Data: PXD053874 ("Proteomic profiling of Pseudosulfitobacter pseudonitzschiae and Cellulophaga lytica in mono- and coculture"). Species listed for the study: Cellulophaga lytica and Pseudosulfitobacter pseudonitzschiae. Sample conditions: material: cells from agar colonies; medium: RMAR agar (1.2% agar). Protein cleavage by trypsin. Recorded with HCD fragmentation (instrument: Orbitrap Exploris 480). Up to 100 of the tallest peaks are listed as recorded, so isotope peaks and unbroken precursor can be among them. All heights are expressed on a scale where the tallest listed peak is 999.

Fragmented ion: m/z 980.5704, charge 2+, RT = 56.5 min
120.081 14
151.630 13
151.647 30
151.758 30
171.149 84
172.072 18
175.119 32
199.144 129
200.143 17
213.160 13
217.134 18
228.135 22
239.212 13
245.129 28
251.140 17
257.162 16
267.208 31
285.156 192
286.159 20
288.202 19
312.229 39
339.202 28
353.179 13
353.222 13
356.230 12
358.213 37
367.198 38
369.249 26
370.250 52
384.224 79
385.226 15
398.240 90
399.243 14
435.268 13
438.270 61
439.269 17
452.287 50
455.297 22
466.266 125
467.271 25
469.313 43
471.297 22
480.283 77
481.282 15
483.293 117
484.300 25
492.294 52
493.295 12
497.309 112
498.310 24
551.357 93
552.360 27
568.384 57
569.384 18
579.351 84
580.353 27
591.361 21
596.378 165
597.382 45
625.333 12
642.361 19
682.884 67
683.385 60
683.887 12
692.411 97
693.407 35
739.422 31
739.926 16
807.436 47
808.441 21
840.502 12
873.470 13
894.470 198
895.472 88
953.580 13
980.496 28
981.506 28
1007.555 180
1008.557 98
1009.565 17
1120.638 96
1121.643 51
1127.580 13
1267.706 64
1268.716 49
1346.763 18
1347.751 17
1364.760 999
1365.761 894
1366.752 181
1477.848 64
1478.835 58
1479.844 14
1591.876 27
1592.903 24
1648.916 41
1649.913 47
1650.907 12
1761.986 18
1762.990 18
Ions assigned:
m/z 1364.760: y12
m/z 1365.761: y12 isotope
m/z 894.470: y8
m/z 285.156: internal LGN
m/z 1007.555: y9
m/z 596.378: b6
m/z 199.144: b2
m/z 466.266: b5-NH3
m/z 483.293: b5
m/z 1008.557: y9 isotope
m/z 692.411: y6
m/z 1120.638: y10
m/z 398.240: internal LGNL
m/z 895.472: y8 isotope
m/z 171.149: a2
m/z 579.351: b6-NH3
m/z 384.224: internal VLGN
m/z 682.884: y12^2
m/z 1267.706: y11
m/z 1477.848: y13
m/z 683.385: y12^2 isotope
m/z 568.384: a6
m/z 492.294: y4
m/z 1121.643: y10 isotope
m/z 1268.716: y11 isotope
m/z 807.436: y7
m/z 1649.913: y15 isotope
m/z 597.382: b6 isotope
m/z 1648.916: y15
m/z 312.229: b3
m/z 358.213: internal LPF
m/z 175.119: y1
m/z 739.422: y13^2
m/z 245.129: internal PF
m/z 1591.876: y14
m/z 580.353: b6-NH3 isotope
m/z 369.249: b4
m/z 467.271: b5-NH3 isotope
m/z 484.300: b5 isotope
m/z 455.297: a5
m/z 471.297: internal LPFL
m/z 228.135: internal NL
m/z 808.441: y7 isotope
m/z 591.361: y5
m/z 286.159: internal LGN isotope
m/z 288.202: y2
m/z 172.072: internal GN
m/z 1761.986: y16
m/z 1762.990: y16 isotope
m/z 217.134: internal PF-CO
m/z 569.384: a6 isotope
m/z 1009.565: y9 2nd isotope
m/z 739.926: y13^2 isotope
m/z 385.226: internal VLGN isotope
m/z 120.081: imm F
m/z 399.243: internal LGNL isotope
m/z 953.580: b9
m/z 213.160: internal VL
m/z 435.268: y3
m/z 683.887: y12^2 2nd isotope
m/z 1650.907: y15 2nd isotope
m/z 493.295: y4 isotope
m/z 840.502: b8
Call: VVLGNLPFLLSDTVGFIR
Match confidence: near certain
Modifications: none; Elemental formula: C93H150N22O24; Calculated monoisotopic mass: 1959.1193 Da; Precursor mass error: +3.5 ppm; Matched intensity: 79%; Bond coverage: 16 of 17; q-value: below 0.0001; Organism: Cellulophaga lytica; Neutral mass: 1959.126 Da